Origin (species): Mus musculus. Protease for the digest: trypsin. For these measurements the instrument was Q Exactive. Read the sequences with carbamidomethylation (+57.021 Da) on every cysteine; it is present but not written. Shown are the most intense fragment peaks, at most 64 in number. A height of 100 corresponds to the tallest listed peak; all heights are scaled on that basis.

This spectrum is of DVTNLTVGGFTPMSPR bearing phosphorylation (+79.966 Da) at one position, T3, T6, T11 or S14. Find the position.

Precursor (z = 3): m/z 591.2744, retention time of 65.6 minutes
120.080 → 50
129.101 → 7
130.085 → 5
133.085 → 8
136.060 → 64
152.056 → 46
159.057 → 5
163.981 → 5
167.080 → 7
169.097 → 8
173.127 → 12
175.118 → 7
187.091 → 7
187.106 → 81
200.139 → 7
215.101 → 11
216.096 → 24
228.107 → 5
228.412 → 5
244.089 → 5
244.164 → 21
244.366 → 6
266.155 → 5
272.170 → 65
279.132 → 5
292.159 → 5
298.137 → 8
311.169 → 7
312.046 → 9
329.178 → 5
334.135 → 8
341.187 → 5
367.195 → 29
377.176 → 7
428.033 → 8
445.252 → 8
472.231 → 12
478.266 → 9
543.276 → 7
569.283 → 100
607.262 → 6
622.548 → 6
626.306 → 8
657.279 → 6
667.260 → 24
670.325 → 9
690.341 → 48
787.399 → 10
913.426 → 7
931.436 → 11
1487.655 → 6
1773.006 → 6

The evidence from y5 2+ at 334.135 and y5 at 667.260 fits S14 and not T11. The ion evidence from y5 2+ at 334.135 and y5 at 667.260 matches a modified S14 and not a modification on T6. Compatible with y5 2+ at 334.135, b5 at 543.276 and y5 at 667.260: S14. Not compatible: T3. The answer is S14, corresponding to DVTNLTVGGFTPMS[+79.9663]PR.

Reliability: 99%
Ion assignments: immonium F = 120.08, y1 = 175.12, a2 = 187.11, b2 = 215.10, internal-TN = 216.10, y2 = 272.17, b3-H2O = 298.14, internal-TNL-H2O = 311.17, internal-TNL = 329.18, y5 2+ = 334.14, y3-H3PO4 = 341.19, y4-H3PO4 = 472.23, b5 = 543.28, y5-H3PO4 = 569.28, b6-H2O = 626.31, y5 = 667.26, y6-H3PO4 = 670.33, y9-H3PO4 = 931.44